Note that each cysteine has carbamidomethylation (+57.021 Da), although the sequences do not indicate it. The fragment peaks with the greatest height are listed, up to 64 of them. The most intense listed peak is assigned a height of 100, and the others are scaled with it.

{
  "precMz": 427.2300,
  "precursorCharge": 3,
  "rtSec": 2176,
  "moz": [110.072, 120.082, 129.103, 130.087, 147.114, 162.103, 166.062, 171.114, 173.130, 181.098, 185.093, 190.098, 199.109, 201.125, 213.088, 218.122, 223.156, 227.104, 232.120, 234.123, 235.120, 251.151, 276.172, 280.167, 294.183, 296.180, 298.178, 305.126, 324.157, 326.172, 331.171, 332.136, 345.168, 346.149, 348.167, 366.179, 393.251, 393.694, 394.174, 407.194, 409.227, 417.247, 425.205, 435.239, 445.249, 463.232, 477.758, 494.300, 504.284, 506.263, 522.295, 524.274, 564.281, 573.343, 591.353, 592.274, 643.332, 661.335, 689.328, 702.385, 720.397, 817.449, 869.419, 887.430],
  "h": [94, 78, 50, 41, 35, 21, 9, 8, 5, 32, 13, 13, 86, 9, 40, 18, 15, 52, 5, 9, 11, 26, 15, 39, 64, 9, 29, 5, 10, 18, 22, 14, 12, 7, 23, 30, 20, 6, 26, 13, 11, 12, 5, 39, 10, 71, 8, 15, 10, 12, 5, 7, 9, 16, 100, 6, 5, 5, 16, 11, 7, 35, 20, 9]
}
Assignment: PDIHPEPTVFK
ID confidence: near certain
Modifications: none; Calculated mass: 1278.6608 Da; Precursor mass error: +5.7 ppm; Cleavages seen: 9 of 10; Measured neutral mass: 1278.668 Da; Order not shown by the fragments: P1-D2
Peak annotations:
110.072  imm. H
120.082  imm. F
129.103  y1-H2O+
130.087  y1-NH3+
147.114  y1+
171.114  PT-CO internal
173.130  TV-CO internal
181.098  PT-H2O internal
185.093  a2+
199.109  PT internal
201.125  TV internal
213.088  b2+
223.156  IH-CO internal
227.104  PE internal
232.120  b4++
235.120  HP internal
251.151  IH internal
276.172  y2-H2O+
294.183  y2+
296.180  y5++
298.178  a3+
324.157  PEP internal
326.172  b3+
345.168  b6++
366.179  DIH internal
393.251  y3+
393.694  b7++
409.227  y7++
425.205  PEPT internal
435.239  a4+
445.249  PTVF internal
463.232  b4+
477.758  y8++
494.300  y4+
524.274  PEPTV internal
573.343  y5-H2O+
591.353  y5+
661.335  a6+
689.328  b6+
702.385  y6-H2O+
720.397  y6+
817.449  y7+
869.419  b8-H2O+
887.430  b8+

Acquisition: The biological material was derived from Homo sapiens. Fragmentation used: HCD.